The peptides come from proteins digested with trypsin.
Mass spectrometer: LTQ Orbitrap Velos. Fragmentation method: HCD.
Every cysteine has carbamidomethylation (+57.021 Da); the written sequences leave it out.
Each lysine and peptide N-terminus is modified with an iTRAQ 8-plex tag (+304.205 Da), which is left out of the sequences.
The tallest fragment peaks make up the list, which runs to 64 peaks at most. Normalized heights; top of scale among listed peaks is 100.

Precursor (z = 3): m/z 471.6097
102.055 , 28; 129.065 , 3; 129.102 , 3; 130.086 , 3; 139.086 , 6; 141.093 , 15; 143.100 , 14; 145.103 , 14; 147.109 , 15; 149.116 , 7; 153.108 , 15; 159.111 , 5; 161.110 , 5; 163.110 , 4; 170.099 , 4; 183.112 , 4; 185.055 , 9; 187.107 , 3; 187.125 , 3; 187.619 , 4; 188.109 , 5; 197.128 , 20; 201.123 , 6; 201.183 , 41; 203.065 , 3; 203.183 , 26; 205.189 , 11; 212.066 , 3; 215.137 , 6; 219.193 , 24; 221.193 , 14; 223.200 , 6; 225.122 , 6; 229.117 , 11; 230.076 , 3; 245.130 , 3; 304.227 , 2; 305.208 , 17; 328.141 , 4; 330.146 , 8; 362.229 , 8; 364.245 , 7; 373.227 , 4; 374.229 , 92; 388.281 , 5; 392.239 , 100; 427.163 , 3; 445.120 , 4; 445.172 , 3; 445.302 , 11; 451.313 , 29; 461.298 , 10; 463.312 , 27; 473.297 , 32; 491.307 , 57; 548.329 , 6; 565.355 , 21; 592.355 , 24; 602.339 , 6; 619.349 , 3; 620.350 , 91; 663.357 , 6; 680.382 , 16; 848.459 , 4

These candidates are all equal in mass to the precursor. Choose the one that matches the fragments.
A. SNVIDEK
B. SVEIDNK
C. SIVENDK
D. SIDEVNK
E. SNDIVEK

The answer is B. Counting the matched b and y ions gives 2 for A, 7 for B, 3 for C, 5 for D and 2 for E.

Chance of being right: 99%
Identified fragments: {"E immonium": 102.055, "int VE-28": 201.123, "int VE": 229.117, "int DN": 230.076, "tag ion": 305.208, "a1": 364.245, "b1": 392.239, "y1": 451.313, "a2": 463.312, "b2-18": 473.297, "b2": 491.307, "y2-17": 548.329, "y2": 565.355, "a3": 592.355, "b3-18": 602.339, "b3": 620.350, "y3-17": 663.357, "y3": 680.382, "b5": 848.459}